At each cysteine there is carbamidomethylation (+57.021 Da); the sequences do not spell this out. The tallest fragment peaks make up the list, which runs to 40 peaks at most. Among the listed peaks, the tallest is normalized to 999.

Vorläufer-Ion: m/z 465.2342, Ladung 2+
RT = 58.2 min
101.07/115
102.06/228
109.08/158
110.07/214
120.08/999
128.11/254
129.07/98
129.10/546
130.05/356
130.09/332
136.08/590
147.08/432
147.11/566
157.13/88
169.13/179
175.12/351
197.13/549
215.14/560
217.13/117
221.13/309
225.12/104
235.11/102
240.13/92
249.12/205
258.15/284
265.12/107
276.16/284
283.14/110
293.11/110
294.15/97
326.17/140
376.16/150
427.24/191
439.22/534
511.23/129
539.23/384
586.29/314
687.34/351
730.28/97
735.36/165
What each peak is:
147.11  y1+ +K
276.16  y2+ +E
439.22  y3+ +Y
586.29  y4+ +F
687.34  y5+ +T
129.10  y1-H2O+
130.09  y1-NH3+
258.15  y2-H2O+
225.12  b2-H2O+
326.17  b3-H2O+
102.06  a1+
215.14  a2+
221.13  internal-TF-CO
249.12  internal-TF
265.12  internal-YE-CO
293.11  internal-YE
120.08  imm. F
136.08  imm. Y
Top hit: ELTFYEK 0.99
Modifications: none
Calculated mass: 928.4542 Da
Error: -0.4 ppm
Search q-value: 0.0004
Measured neutral mass: 928.454 Da
Stretches of unproven order: E1-L2

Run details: In terms of species, the sample is from Bombyx mori. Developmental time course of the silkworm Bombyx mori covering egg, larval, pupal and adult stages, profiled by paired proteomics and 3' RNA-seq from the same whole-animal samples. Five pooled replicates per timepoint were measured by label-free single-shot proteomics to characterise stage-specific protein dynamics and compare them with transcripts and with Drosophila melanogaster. Experimental condition: material: whole animal; time: pupa, day 3 post-pupation; stage: pupa. Enzymatic digestion was performed using trypsin. MS instrument: Orbitrap Exploris 480 | fragmentation: HCD.